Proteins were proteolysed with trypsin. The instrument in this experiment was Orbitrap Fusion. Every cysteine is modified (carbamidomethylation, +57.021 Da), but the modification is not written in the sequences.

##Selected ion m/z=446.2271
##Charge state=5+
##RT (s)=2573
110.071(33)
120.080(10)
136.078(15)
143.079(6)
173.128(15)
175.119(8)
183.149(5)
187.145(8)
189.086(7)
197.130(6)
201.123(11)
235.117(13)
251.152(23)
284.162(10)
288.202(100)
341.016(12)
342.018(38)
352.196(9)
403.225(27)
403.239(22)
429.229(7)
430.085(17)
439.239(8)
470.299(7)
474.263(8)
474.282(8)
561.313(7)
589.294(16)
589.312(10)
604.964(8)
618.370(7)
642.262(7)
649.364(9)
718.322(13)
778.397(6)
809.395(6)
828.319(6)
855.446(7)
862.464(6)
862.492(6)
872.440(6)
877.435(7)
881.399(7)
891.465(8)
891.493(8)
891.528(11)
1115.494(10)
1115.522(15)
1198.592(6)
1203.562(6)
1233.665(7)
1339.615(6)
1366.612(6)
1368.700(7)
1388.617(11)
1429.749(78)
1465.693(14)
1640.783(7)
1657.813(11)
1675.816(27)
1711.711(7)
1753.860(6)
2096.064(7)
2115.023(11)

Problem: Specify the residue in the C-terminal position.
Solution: That is arginine (R).

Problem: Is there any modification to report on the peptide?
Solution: No, none.

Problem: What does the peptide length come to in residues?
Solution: Its length is 19 residues.

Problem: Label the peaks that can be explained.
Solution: {"y1": 175.119, "y2": 288.202, "y3": 403.225, "y4": 474.263, "y5": 589.294, "y7": 881.399, "y11": 1366.612, "y12": 1465.693, "y14": 1675.816, "y15+++": 604.964, "b2": 201.123, "b6": 649.364, "b15": 1753.860, "b15++": 877.435, "y14-H2O": 1657.813, "b3-H2O": 284.162, "a2": 173.128, "internal ST": 189.086, "internal HP": 235.117, "internal LH": 251.152, "internal TLH": 352.196, "internal PIVNH": 561.313, "Imm-H": 110.071}

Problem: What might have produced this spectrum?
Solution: LSTLHPIVNHPHYEDADLR (very high)

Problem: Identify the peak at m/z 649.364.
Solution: m/z 649.364 corresponds to b6, i.e. the first 6 residues (LSTLHP), charge 1+.

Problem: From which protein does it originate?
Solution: Dpy-19-like 2 (DPY19L2, H2Q6D7, Pan troglodytes), residues 649 to 667; it is shared, with other genes numbering 3.

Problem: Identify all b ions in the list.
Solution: b2, b6 and b15.

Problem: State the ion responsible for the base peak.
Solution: m/z 288.202 is assigned as y2, that is, the last 2 residues (LR), charge 1+.